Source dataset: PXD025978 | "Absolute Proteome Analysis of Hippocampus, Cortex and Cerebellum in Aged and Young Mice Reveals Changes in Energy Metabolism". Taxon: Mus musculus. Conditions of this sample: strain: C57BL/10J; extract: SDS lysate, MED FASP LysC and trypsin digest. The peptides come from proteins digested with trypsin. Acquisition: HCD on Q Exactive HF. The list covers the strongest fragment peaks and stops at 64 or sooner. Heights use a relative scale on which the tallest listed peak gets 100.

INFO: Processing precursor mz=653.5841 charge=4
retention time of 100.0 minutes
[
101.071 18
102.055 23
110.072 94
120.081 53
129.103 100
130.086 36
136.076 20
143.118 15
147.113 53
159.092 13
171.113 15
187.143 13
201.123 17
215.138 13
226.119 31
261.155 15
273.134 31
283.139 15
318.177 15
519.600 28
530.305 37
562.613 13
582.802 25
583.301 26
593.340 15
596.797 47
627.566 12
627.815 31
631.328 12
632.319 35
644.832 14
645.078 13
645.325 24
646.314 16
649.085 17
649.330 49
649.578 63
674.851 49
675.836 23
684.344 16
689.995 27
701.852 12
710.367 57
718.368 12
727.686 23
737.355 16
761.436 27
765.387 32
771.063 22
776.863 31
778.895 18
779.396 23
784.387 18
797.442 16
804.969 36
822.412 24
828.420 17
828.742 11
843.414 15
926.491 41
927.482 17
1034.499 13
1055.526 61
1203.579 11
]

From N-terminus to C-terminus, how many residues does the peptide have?
It has 22 residues.

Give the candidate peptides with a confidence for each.
- NWIRNIEEHASSDVERMILGNK, high, 99%

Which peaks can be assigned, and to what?
y1-18 = 129.103; imm H = 110.072; parent-17(4+) 13C = 649.578; b8 = 1055.526; y13(2+) = 710.367; y1 = 147.113; parent-17(4+) = 649.330; y12(2+) = 674.851; b9(2+) = 596.797; b7 = 926.491; y9(2+) = 530.305; y1-17 = 130.086; b10(2+) = 632.319; b19(3+) = 765.387; a2 = 273.134; b13(2+) = 776.863; y14(3+) = 519.600; b17(3+) = 689.995; b21(3+) = 822.412; y14(2+) 13C = 779.396; imm E = 102.055; b11(2+) = 675.836; b18(3+) = 727.686; y20(3+) = 771.063; y14(2+) = 778.895; b20(3+) = 784.387; parent-18(4+) = 649.085; b6 = 797.442; b5 = 684.344; b16(3+) = 646.314; y15(2+) = 843.414; internal LG = 171.113; y2 = 261.155; internal LG-28 = 143.118; y3 = 318.177; y15(3+) = 562.613; b17(2+) = 1034.499; imm W = 159.092; y11(2+) = 631.328; y13-17(2+) = 701.852